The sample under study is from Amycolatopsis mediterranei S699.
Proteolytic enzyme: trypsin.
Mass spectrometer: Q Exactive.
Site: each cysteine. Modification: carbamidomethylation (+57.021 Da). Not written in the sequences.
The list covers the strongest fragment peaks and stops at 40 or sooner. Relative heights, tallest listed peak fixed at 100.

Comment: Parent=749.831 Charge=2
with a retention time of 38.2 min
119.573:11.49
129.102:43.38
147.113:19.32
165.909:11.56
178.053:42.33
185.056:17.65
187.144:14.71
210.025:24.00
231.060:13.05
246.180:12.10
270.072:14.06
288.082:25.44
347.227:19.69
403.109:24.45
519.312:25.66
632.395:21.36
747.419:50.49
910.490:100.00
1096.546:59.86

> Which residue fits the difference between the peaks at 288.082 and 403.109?
Observed 115.027, residue mass 115.027, matched to aspartate (D).

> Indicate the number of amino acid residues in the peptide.
14 residues long.

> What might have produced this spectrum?
* DN[+0.9840]GDGEYDITATVK (98%)

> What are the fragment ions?
129.102: y1-H2O
147.113: y1
231.060: b2
246.180: y2
270.072: b3-H2O
288.082: b3
347.227: y3
403.109: b4
519.312: y5
632.395: y6
747.419: y7
910.490: y8
1096.546: y10